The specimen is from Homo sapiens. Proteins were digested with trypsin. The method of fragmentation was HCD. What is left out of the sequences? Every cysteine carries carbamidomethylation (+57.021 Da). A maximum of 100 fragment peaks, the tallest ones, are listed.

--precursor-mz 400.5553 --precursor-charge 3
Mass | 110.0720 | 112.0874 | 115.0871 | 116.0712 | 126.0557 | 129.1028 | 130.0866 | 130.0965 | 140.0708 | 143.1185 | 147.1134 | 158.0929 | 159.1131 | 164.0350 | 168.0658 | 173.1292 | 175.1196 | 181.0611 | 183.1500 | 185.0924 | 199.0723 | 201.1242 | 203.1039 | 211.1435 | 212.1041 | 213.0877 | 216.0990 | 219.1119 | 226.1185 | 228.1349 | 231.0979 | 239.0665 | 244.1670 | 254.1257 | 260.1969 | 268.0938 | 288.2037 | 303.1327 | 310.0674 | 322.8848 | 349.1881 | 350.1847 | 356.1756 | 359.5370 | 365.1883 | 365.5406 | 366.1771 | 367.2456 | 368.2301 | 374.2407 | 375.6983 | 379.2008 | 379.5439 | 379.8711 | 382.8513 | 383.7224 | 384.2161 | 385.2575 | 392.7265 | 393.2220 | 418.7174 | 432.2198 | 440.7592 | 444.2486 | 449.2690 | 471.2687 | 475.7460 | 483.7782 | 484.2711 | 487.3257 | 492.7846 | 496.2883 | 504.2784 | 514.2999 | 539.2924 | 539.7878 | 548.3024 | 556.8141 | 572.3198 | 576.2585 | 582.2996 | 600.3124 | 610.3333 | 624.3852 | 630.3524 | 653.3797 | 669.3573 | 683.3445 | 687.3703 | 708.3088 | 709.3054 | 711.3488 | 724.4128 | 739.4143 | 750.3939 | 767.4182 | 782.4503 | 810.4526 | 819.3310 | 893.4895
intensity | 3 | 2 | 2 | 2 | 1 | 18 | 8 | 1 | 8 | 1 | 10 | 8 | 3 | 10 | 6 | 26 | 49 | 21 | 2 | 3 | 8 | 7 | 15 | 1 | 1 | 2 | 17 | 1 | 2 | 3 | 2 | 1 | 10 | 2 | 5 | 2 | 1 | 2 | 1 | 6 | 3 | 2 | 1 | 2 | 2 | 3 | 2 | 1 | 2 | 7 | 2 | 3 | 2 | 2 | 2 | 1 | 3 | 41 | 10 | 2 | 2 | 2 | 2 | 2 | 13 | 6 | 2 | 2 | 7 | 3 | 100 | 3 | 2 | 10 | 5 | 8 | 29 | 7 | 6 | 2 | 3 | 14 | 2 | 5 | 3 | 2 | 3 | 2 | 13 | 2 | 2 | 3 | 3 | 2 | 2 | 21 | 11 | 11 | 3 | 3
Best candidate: SQSLNREPLR
Reliability: confident
Close rivals: none close
Elemental formula: C49H86N18O17
Calculated mass: 1198.6418 Da
Precursor mass error: +1.9 ppm
Share of listed intensity explained: 56%
Cleavages seen: 8 of 9
Species: Homo sapiens
Precursor neutral mass: 1198.644 Da
Stretches of unproven order: N5-R6
Peak annotations:
175.1196 → y1
288.2037 → y2
385.2575 → y3
514.2999 → y4
392.7265 → y6^2
449.2690 → y7^2
492.7846 → y8^2
556.8141 → y9^2
216.0990 → b2
303.1327 → b3
158.0929 → y1-NH3
367.2456 → y3-H2O
368.2301 → y3-NH3
496.2883 → y4-H2O
653.3797 → y5-NH3
767.4182 → y6-NH3
383.7224 → y6-H2O^2
384.2161 → y6-NH3^2
440.7592 → y7-NH3^2
483.7782 → y8-H2O^2
484.2711 → y8-NH3^2
548.3024 → y9-NH3^2
199.0723 → b2-NH3
173.1292 → int(SL-CO)
183.1500 → int(PL-CO)
201.1242 → int(SL)
211.1435 → int(PL)
228.1349 → int(LN)
471.2687 → int(SLNR)
112.0874 → R-NH3 immonium